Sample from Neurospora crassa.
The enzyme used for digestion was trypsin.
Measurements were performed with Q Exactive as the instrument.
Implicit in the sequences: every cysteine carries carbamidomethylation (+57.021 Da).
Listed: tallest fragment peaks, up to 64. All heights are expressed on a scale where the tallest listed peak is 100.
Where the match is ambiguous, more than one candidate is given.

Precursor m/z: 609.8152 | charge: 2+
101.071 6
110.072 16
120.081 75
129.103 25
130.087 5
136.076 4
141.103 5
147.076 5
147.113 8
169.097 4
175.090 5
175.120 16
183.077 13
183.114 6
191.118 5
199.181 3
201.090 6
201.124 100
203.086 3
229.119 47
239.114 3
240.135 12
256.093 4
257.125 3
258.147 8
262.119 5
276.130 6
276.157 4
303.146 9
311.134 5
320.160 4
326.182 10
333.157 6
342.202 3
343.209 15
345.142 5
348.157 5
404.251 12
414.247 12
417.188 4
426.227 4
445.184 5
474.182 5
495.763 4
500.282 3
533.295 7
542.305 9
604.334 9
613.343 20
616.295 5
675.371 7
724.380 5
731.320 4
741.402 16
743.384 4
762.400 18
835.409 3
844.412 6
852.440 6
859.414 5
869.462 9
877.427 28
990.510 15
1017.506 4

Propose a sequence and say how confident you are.
DLLDSAAEKEK
Certainty: confident

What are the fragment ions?
ion	m/z
y1+ +K	147.11
y2+ +E	276.16
y3+ +K	404.25
y4+ +E	533.30
y5+ +A	604.33
y6+ +A	675.37
y7+ +S	762.40
y8+ +D	877.43
y9+ +L	990.51
y9++	495.76
b2+ +DL	229.12
b3+ +L	342.20
y1-H2O+	129.10
y1-NH3+	130.09
y2-H2O+	258.15
y8-H2O+	859.41
a2+	201.12
internal DSAA	345.14

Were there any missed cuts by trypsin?
Yes, 1: after K9.

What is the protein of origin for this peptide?
Serine--tRNA ligase, cytoplasmic (NCU01443, Q7RWF9), residues 89 to 99.